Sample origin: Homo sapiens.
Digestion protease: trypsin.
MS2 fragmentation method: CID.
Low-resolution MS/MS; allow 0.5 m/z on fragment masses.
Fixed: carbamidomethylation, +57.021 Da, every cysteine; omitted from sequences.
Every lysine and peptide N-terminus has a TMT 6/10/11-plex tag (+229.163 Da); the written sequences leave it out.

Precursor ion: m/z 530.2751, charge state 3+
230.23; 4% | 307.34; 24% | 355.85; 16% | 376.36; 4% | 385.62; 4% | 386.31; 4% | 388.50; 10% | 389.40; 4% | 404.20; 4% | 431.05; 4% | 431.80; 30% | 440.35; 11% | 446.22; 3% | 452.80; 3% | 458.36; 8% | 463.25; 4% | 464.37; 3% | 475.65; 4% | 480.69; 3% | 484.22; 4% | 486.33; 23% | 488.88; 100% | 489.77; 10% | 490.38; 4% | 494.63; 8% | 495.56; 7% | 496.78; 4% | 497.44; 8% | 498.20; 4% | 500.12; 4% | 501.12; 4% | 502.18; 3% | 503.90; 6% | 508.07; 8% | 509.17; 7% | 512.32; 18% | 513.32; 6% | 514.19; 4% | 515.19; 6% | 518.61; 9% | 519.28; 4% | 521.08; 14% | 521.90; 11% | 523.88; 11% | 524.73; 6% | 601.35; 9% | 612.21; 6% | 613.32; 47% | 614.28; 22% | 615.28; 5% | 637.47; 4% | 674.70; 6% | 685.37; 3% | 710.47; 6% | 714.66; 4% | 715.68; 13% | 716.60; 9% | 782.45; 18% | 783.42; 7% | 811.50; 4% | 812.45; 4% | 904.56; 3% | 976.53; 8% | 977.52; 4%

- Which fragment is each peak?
  685.37 [y6] | 782.45 [y7 +P] | 440.35 [y8(2+) +P] | 976.53 [y9 +P] | 488.88 [y9(2+)] | 613.32 [b3 +HMD] | 307.34 [b3(2+)] | 710.47 [b4 +P] | 355.85 [b4(2+)] | 904.56 [b6 +PP] | 452.80 [b6(2+)] | 783.42 [y7 iso1] | 977.52 [y9 iso1]

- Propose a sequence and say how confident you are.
  1) HMDPPPAPVQDR (near certain)

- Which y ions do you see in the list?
  y6, y7, y8 and y9.

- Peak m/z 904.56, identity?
  m/z 904.56, ion b6, the first 6 residues (HMDPPP), charge 1+.

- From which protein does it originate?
  Microtubule-associated protein 1B (MAP1B, P46821), residues 2197 to 2208.

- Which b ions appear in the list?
  b3, b4 and b6.